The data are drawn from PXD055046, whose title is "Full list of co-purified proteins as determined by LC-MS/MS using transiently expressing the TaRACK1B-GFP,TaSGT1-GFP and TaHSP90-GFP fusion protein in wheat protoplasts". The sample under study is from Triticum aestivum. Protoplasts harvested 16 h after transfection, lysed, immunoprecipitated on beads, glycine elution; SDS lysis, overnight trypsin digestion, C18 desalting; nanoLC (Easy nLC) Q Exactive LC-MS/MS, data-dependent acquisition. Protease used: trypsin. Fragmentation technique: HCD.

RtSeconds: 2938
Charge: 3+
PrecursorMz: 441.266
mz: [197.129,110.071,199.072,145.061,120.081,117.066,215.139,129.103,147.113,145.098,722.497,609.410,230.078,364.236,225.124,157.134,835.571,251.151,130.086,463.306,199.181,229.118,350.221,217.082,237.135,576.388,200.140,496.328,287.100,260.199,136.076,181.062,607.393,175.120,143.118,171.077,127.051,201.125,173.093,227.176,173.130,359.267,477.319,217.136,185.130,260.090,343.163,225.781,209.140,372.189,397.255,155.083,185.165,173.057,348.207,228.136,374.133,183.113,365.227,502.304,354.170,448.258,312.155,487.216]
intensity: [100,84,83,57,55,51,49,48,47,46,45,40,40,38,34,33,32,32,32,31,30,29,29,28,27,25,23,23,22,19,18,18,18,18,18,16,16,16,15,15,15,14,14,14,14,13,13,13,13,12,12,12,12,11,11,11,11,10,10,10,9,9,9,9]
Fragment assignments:
147.113 y1 +K
260.199 y2 +L
359.267 y3 +V
496.328 y4 +H
609.410 y5 +L
722.497 y6 +L
835.571 y7 +L
145.061 b2 +SG
260.090 b3 +D
374.133 b4 +N
487.216 b5 +L
129.103 y1-H2O
130.086 y1-NH3
127.051 b2-H2O
117.066 a2
287.100 GDN internal
343.163 DNL internal
350.221 LHV internal
364.236 LLH internal
463.306 LLHV internal
477.319 LLLH internal
110.071 immonium H
Top candidate: SGDNLLLLHVLK
Chance of being right: 99%
Alternative assignments: nothing close
Molecular formula: C60H104N16O17
Calculated monoisotopic mass: 1320.7765 Da
Explained intensity: 41%
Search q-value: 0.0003
From protein: USP family protein (LOC778414, Q2TN84)
Precursor neutral mass: 1320.776 Da